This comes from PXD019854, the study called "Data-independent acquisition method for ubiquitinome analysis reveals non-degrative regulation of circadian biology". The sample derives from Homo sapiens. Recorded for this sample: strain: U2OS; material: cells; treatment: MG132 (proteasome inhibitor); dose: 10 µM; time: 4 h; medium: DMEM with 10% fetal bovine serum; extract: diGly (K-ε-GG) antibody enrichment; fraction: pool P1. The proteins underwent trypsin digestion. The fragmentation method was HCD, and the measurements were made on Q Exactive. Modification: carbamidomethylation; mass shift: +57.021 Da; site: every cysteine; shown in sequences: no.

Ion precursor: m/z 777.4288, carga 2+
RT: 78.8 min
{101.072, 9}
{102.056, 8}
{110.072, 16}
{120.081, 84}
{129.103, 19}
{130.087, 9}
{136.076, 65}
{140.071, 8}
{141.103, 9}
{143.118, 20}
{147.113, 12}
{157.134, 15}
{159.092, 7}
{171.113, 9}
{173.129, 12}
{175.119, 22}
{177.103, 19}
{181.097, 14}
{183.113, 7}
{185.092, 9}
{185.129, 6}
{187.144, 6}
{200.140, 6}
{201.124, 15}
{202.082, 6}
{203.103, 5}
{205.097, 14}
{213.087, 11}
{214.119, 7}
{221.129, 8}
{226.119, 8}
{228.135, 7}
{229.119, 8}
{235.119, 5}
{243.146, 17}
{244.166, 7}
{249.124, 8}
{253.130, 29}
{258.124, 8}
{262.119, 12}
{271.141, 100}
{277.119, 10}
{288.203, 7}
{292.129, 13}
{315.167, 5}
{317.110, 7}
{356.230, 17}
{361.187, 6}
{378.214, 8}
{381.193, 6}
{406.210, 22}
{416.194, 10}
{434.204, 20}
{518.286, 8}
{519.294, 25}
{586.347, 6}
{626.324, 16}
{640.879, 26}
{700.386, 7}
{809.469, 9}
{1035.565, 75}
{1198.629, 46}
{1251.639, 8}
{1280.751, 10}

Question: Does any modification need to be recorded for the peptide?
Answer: Yes, this peptide carries a diglycine remnant of ubiquitin on K2.

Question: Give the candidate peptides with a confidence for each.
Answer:
* IK[GG]YPENFFLLR 99%

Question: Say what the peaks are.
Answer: 120.081 imm(F) | 1035.565 y8 | 136.076 imm(Y) | 1198.629 y9 | 519.294 b3 | 175.119 y1 | 356.230 b2 | 809.469 y6 | 102.056 imm(E) | 518.286 y8^2 | 288.203 y2

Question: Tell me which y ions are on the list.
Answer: y1, y2, y6, y8 and y9.

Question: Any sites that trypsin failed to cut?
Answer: No missed sites.